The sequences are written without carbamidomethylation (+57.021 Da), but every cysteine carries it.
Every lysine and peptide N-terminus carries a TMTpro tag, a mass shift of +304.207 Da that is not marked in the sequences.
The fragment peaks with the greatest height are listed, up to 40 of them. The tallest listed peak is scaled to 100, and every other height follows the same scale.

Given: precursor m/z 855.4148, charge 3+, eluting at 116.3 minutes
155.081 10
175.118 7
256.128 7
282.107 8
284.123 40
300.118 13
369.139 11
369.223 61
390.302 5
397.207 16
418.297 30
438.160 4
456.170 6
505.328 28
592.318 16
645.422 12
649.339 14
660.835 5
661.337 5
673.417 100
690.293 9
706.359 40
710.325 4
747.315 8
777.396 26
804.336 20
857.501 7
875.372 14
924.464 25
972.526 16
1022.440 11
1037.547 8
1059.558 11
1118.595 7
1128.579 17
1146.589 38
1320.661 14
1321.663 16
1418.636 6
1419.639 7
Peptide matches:
1. ISPAPSDSSPGELFAGGPGS[Phospho]PPR | 0.98
Monoisotopic mass: 2563.2280 Da
Precursor mass error: -2.1 ppm
Matched intensity: 96%
Bond coverage: 14 of 22
Precursor neutral mass: 2563.223 Da
Order not shown by the fragments: P3-A4, P5-S6, P10-L13, P18-S20
Interpreted peaks: 673.417: b4, 369.223: y3, 706.359: y8-H3PO4, 284.123: PGE internal, 1146.589: b9, 418.297: b1, 505.328: b2, 777.396: y9-H3PO4, 924.464: y10-H3PO4, 804.336: y8, 1128.579: b9-H2O, 1321.663: y14-H3PO4 M+1, 397.207: PGEL internal, 972.526: b7, 592.318: y6-H3PO4, 1320.661: y14-H3PO4, 875.372: y9, 649.339: y7-H3PO4, 300.118: PSD internal, 645.422: a4, 1022.440: y10, 1059.558: b8, 155.081: PG internal, 690.293: y6, 747.315: y7, 1037.547: y11-H3PO4, 282.107: PSD-H2O internal, 1419.639: y14 M+1, 1118.595: a9, 256.128: SPA internal, 175.118: y1, 857.501: b6, 1418.636: y14, 390.302: a1, 660.835: y14-H3PO4 2+, 661.337: y14-H3PO4 2+ M+1

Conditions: Protein digestion was performed with trypsin. Fragmentation | HCD.